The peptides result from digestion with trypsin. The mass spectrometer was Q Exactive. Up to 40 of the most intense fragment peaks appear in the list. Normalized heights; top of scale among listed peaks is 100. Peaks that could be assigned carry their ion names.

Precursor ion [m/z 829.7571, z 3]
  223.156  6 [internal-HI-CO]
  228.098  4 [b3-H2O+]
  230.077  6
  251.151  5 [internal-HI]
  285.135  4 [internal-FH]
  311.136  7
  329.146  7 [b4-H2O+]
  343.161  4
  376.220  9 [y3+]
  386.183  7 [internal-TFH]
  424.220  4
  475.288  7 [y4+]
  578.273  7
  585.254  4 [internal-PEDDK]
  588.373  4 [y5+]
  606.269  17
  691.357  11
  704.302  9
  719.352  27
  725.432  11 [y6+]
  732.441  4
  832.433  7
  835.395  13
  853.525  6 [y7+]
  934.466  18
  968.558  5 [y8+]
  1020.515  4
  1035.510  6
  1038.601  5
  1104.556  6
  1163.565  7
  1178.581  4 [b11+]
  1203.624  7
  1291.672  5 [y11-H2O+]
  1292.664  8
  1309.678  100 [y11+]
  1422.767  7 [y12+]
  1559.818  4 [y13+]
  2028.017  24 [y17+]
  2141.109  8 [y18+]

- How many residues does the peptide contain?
  Peptide length = 22 residues.

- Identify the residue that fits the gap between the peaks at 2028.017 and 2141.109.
  Peak-to-peak difference 113.092; matches leucine or isoleucine (L/I), residue mass 113.084.

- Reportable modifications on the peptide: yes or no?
  None.

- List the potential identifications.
  GTSTLGYTFHIPEDDKHIVTQK (99%)

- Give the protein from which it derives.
  ATP-dependent zinc metalloprotease FtsH (ftsH, A0A0B7GPU4, Treponema phagedenis), residues 492 to 513.

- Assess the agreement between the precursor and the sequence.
  The error is +2.1 ppm relative to the theoretical m/z of 829.7553.